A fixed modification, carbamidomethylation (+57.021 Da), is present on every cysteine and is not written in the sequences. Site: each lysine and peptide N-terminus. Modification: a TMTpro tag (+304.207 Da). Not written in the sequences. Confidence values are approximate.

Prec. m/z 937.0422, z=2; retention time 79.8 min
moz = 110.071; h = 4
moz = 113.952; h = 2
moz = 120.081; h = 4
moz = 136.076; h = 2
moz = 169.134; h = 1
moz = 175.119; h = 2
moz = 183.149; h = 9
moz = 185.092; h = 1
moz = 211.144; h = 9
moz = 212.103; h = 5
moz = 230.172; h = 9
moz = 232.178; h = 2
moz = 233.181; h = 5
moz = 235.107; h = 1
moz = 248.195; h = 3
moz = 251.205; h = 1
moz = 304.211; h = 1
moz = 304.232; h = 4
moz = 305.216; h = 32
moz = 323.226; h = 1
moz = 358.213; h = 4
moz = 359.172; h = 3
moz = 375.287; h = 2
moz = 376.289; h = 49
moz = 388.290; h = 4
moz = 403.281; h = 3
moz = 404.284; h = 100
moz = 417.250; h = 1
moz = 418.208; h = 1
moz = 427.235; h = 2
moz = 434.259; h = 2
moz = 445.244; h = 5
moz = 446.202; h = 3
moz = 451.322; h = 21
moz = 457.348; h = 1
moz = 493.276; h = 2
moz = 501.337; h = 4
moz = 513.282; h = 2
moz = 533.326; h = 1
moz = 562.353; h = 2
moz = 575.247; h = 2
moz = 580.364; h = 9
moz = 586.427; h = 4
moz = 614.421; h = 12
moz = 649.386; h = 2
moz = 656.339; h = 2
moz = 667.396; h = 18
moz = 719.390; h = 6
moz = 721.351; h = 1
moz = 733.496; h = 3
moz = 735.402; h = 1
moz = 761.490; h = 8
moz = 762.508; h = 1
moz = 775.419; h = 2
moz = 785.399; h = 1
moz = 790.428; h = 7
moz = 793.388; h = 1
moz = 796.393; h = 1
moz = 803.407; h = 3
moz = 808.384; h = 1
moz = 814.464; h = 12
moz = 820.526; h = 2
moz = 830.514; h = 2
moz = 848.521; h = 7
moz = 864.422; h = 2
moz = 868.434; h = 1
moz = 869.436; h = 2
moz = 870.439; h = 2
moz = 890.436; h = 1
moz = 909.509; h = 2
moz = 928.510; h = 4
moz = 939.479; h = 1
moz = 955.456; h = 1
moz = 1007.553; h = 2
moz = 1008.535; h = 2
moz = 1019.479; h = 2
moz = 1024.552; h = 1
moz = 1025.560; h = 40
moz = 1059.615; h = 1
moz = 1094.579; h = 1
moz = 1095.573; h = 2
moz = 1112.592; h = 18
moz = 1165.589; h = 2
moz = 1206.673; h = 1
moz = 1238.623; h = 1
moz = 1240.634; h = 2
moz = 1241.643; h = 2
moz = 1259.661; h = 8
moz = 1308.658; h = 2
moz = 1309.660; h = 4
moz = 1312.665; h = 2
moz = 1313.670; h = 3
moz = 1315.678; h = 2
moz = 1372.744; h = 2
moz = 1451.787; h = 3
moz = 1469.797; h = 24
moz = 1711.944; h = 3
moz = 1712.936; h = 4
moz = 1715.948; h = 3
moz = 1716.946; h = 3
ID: VPLFSPNFSEK (prob. 99%)
Matched intensity: 77%
Protein match: Zinc phosphodiesterase ELAC protein 2 (ELAC2, Q9BQ52)
Position in protein: 732-742
Organism: Homo sapiens
Observed mass: 1872.070 Da
Stretches of unproven order: none
Peak identities:
  404.284 b1
  376.289 a1
  1025.560 y6
  305.216 cleaved tag
  1469.797 y10
  451.322 y1
  667.396 y3
  1112.592 y7
  614.421 b3
  814.464 y4
  580.364 y2
  183.149 internal PL-CO
  211.144 internal PL
  761.490 b4
  1259.661 y8
  848.521 b5
  212.103 internal PN
  445.244 internal PLFS
  586.427 a3
  358.213 internal PLF
  928.510 y5
  501.337 b2
  120.081 immonium F
  733.496 a4
  1451.787 y10-H2O
  359.172 internal PNF
  446.202 internal FSPN
  656.339 internal PLFSPN
  1008.535 y6-NH3
  1007.553 y6-H2O
  513.282 y6++
  1372.744 y9
  1241.643 y8-H2O
  562.353 y2-H2O
  830.514 b5-H2O
  575.247 internal PNFSE
  820.526 a5
  649.386 y3-H2O
  1095.573 y7-NH3
  1094.579 y7-H2O
  1059.615 b7
  235.107 internal FS
  185.092 internal SP
  735.402 y10++

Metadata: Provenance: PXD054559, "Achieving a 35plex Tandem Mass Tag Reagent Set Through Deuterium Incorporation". Organism: Homo sapiens. The sample: material: cells. Digestion of the proteins employed trypsin. Fragmentation technique: HCD.